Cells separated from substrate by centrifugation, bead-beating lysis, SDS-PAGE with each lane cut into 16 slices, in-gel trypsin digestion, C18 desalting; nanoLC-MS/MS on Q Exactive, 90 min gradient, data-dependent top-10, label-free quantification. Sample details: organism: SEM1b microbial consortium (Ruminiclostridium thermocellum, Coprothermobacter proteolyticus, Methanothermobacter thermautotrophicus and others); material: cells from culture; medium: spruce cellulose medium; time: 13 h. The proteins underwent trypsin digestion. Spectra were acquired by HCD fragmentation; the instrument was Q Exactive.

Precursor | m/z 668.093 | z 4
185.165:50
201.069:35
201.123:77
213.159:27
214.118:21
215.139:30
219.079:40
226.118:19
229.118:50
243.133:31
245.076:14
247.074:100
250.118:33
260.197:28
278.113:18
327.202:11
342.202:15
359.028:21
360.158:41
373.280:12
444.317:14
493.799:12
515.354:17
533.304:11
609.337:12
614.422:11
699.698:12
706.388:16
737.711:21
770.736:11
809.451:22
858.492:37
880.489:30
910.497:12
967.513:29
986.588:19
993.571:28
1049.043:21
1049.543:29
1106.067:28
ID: MDLVNYDEEKFN[Deamidated]ALKDEVAALIK [fair, 70%]; else MDLVNYDEEKFNALKDEVAALIK as its M+1 isotope [speculative, 10%]; else another sequence or form [speculative, 20%]
Taxon: Methanothermobacter thermautotrophicus | Precursor neutral mass: 2668.343 Da
Peak annotations, taking the likeliest candidate: 185.17 -> int. LV-CO; 201.12 -> int. DL-CO; 213.16 -> int. LV; 214.12 -> int. VN; 219.08 -> a2+; 229.12 -> int. DL; 245.08 -> int. DE; 247.07 -> b2+; 250.12 -> int. NY-CO; 260.20 -> y2+; 278.11 -> int. NY; 327.20 -> int. LVN; 360.16 -> b3+; 373.28 -> y3+; 444.32 -> y4+; 493.80 -> y9++; 515.35 -> y5+; 614.42 -> y6+; 699.70 -> y18+++; 737.71 -> y19+++; 770.74 -> y20+++; 858.49 -> y8+; 967.51 -> y17++; 986.59 -> y9+; 1049.04 -> y18++; 1049.54 -> y18++ M+1; 1106.07 -> y19++